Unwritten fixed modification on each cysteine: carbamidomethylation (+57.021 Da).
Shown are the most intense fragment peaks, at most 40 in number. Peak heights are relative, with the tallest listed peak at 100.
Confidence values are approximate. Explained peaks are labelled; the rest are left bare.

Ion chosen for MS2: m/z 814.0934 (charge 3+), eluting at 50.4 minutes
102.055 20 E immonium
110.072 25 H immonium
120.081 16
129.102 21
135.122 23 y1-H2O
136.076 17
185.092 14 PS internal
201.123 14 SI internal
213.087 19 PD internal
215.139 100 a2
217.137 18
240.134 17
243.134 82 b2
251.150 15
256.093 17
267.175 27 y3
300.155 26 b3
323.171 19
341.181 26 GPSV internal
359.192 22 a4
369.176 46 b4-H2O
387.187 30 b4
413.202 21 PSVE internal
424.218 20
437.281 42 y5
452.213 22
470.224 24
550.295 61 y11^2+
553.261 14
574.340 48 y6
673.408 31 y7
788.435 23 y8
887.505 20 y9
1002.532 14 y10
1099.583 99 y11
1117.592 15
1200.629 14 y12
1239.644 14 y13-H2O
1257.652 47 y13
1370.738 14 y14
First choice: IEGSITGPSVEIGTPDVDVHGLGGK[Label:13C(6)] [99%]
Calculated monoisotopic mass: 2439.2589 Da; Error: -0.2 ppm; Bond coverage: 14 of 24; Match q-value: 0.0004; Protein match: AHNAK nucleoprotein (Ahnak, E9Q616); Precursor neutral mass: 2439.258 Da; Residues the ladder does not order: I1-E2, I5-E11, G21-L22, G23-K25

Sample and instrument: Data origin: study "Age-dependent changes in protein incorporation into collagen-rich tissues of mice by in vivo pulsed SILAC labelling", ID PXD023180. Origin (species): Mus musculus. Sample conditions: treatment: pulsed SILAC heavy lysine diet. For digestion, trypsin was used. These are HCD spectra.